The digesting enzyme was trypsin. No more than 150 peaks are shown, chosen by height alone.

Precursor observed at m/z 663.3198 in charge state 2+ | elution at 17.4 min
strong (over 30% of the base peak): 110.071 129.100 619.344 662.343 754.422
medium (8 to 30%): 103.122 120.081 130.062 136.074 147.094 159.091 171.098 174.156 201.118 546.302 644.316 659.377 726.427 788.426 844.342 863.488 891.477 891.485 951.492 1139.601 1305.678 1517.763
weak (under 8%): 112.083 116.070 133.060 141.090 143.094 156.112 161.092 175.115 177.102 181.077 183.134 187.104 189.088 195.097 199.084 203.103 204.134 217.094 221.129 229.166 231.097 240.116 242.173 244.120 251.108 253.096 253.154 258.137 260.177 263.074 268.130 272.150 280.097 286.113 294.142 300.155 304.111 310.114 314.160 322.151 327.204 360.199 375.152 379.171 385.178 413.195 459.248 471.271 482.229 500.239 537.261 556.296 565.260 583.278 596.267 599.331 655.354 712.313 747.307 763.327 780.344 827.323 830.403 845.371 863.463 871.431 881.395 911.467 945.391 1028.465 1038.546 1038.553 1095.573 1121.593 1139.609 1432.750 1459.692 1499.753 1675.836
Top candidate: STDAYELSVANR (confidence 90%)
Formula: C55H88N16O22
Theoretical neutral mass: 1324.6259 Da
Explained intensity: 10%
Backbone bonds with an ion: 7 of 11
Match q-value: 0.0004
Fragment ions: 136.07 (immonium Y); 161.09 (a2); 189.09 (b2); 304.11 (b3); 360.20 (y3); 375.15 (b4); 546.30 (y5); 659.38 (y6); 780.34 (b7); 788.43 (y7); 951.49 (y8)